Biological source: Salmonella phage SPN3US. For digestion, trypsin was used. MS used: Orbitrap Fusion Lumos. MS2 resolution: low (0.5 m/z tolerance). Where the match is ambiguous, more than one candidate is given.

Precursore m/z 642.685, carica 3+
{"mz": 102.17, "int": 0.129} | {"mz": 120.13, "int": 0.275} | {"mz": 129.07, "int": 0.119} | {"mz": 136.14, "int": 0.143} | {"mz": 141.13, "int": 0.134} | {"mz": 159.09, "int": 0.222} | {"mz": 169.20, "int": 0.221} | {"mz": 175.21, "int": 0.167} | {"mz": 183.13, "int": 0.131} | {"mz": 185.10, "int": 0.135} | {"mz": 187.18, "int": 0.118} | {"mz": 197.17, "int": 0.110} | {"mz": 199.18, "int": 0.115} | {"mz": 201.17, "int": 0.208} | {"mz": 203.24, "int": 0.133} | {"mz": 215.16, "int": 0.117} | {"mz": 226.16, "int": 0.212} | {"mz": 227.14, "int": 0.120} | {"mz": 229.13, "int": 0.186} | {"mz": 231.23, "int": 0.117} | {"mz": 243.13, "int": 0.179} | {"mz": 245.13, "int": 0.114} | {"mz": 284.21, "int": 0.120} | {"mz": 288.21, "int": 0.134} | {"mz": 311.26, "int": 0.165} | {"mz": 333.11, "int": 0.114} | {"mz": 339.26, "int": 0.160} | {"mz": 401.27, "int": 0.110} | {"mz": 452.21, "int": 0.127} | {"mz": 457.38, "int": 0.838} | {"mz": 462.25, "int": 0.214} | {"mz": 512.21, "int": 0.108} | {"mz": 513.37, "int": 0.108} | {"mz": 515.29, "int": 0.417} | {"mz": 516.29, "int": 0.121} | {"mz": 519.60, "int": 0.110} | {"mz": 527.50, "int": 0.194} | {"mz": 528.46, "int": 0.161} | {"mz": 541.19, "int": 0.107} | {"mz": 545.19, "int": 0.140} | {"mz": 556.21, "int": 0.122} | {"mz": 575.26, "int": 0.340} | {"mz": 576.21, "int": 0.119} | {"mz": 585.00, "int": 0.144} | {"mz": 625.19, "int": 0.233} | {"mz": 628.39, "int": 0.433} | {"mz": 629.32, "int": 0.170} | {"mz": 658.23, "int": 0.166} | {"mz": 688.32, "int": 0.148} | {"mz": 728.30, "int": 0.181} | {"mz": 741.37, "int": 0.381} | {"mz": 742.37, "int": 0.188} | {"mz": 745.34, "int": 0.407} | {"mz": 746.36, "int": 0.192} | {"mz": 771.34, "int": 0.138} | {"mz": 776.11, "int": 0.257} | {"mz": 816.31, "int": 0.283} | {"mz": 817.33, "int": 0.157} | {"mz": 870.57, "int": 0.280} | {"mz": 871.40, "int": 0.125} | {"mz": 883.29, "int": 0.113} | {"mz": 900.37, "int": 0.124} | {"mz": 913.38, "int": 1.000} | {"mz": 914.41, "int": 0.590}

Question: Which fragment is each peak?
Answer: 175.21 -> y1 | 333.11 -> y3 | 462.25 -> y4 | 575.26 -> y5 | 288.21 -> y5^2 | 688.32 -> y6 | 745.34 -> y7 | 816.31 -> y8 | 913.38 -> y9 | 457.38 -> y9^2 | 545.19 -> b5 | 658.23 -> b6 | 771.34 -> b7 | 900.37 -> b8 | 728.30 -> y7-17 | 576.21 -> y5 M+1 | 746.36 -> y7 M+1 | 817.33 -> y8 M+1 | 914.41 -> y9 M+1

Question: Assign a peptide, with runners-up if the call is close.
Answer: MVENALLEIPAGLIEASR [almost certain]

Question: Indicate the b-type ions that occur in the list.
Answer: b5, b6, b7 and b8.

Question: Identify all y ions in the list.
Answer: y1, y3, y4, y5, y6, y7, y8 and y9.

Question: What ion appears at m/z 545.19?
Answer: The peak at m/z 545.19 is assigned to b5, which represents the first 5 residues (MVENA), charge 1+.

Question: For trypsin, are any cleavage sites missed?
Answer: No missed cleavages.